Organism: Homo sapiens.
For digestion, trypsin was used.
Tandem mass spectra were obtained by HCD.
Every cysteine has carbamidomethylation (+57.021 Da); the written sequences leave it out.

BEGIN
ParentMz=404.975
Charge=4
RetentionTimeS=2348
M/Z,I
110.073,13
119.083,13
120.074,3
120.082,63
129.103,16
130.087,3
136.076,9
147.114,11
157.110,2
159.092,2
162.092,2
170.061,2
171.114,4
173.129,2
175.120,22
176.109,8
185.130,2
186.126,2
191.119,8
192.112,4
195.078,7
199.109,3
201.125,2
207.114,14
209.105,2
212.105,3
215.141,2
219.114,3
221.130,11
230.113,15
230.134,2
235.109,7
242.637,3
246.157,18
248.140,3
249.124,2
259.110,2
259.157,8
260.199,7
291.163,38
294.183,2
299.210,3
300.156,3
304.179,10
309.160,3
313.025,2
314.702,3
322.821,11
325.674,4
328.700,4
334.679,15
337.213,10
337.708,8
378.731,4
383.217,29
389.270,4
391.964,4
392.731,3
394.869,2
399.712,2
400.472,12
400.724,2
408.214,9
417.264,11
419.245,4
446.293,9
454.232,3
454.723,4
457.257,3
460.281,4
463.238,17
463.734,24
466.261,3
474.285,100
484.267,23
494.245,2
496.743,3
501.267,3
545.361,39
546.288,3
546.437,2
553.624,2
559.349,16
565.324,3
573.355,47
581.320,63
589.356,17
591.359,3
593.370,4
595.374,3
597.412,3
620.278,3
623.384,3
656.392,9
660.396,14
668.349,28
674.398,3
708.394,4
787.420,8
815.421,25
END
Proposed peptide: RFLGVTQFSPTHAR [99%]
PTMs: none; Monoisotopic mass: 1615.8583 Da; Protein match: Thyrotropin-releasing hormone-degrading ectoenzyme (TRHDE, Q9UKU6); Position in protein: 305-318; Organism: Homo sapiens; Neutral mass: 1615.871 Da; Order taken from the database: R1-F2
Fragment ions: H immonium = 110.073, F immonium = 120.082, y1-H2O = 157.110, y4+++ = 162.092, int. LG = 171.114, int. VT-CO = 173.129, y1 = 175.120, y3++ = 192.112, int. PT = 199.109, int. VT = 201.125, int. FS-CO = 207.114, int. HA = 209.105, int. TQ-H2O = 212.105, int. TQ = 230.113, int. FS = 235.109, y4++ = 242.637, y2 = 246.157, y5++ = 291.163, b2 = 304.179, y6-H2O++ = 325.674, b6-H2O++ = 328.700, y6++ = 334.679, b6++ = 337.708, y3 = 383.217, a3 = 389.270, b7-H2O++ = 392.731, precursor-H2O++++ = 400.472, precursor-H2O++++ isotope = 400.724, y7++ = 408.214, b3 = 417.264, a4 = 446.293, b4-NH3 = 457.257, y8-H2O++ = 463.238, y8-NH3++ = 463.734, b4 = 474.285, y4 = 484.267, a5 = 545.361, b5 = 573.355, y5 = 581.320, b6-H2O = 656.392, y6 = 668.349, b6 = 674.398, y7 = 815.421